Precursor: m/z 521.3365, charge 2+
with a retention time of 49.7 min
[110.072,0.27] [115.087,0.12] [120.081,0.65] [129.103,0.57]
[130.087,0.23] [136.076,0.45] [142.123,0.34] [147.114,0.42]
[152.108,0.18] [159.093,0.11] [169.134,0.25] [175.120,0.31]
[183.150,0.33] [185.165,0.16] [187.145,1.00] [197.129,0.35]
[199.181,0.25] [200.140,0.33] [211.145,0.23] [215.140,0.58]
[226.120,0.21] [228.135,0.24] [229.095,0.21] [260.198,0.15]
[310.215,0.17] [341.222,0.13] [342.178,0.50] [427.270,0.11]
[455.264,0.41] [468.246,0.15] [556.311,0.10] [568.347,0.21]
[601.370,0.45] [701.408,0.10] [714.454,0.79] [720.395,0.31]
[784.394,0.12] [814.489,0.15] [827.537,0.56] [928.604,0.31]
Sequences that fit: {"LTIINNLIK": 0.99}
PTMs: none
Theoretical neutral mass: 1040.6594 Da
Intensity explained: 51%
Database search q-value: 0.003
Neutral mass: 1040.658 Da
Matched peaks:
[110.072,0.27] [unassigned] [115.087,0.12] [unassigned] [120.081,0.65] [unassigned] [129.103,0.57] [y1-H2O+]
[130.087,0.23] [y1-NH3+] [136.076,0.45] [unassigned] [142.123,0.34] [unassigned] [147.114,0.42] [y1+]
[152.108,0.18] [unassigned] [159.093,0.11] [unassigned] [169.134,0.25] [unassigned] [175.120,0.31] [unassigned]
[183.150,0.33] [unassigned] [185.165,0.16] [unassigned] [187.145,1.00] [a2+] [197.129,0.35] [b2-H2O+]
[199.181,0.25] [unassigned] [200.140,0.33] [unassigned] [211.145,0.23] [unassigned] [215.140,0.58] [b2+]
[226.120,0.21] [unassigned] [228.135,0.24] [unassigned] [229.095,0.21] [unassigned] [260.198,0.15] [y2+]
[310.215,0.17] [b3-H2O+] [341.222,0.13] [internal IIN] [342.178,0.50] [internal INN] [427.270,0.11] [unassigned]
[455.264,0.41] [internal IINN] [468.246,0.15] [unassigned] [556.311,0.10] [unassigned] [568.347,0.21] [unassigned]
[601.370,0.45] [y5+] [701.408,0.10] [unassigned] [714.454,0.79] [y6+] [720.395,0.31] [unassigned]
[784.394,0.12] [unassigned] [814.489,0.15] [unassigned] [827.537,0.56] [y7+] [928.604,0.31] [unassigned]

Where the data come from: Proteins were digested with trypsin. Which fragmentation method? HCD.